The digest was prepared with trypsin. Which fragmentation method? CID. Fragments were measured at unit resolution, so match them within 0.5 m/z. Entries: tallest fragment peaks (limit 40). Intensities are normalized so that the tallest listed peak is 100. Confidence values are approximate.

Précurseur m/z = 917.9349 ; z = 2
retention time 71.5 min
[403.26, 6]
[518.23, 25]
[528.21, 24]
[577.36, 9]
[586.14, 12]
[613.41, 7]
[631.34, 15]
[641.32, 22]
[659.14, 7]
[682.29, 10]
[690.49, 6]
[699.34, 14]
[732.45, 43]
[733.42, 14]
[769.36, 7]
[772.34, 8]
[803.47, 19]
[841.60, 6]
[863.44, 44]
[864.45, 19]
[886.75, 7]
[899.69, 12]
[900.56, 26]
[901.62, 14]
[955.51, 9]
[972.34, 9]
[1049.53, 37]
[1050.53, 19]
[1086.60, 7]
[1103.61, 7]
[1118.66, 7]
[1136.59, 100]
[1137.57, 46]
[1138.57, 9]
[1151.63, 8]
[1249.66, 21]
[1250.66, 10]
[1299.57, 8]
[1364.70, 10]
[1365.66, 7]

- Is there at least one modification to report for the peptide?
  None to report.

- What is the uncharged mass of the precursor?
  In daltons, 1833.855, from (m/z − 1.00728) × 2.

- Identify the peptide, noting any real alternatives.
  - LNDQDISWMTIDEVR	high, 99%

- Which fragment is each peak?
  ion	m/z
y3	403.26
y4	518.23
b5	586.14
y5-H2O	613.41
y5	631.34
b6-NH3	682.29
b6	699.34
y6	732.45
y6 13C	733.42
b7-NH3	769.36
y7	863.44
y7 13C	864.45
b8-NH3	955.51
b8	972.34
y8	1049.53
y8 13C	1050.53
b9-NH3	1086.60
b9	1103.61
y9-H2O	1118.66
y9	1136.59
y9 13C	1137.57
y10	1249.66
y10 13C	1250.66
b11-H2O	1299.57
y11	1364.70
y11 13C	1365.66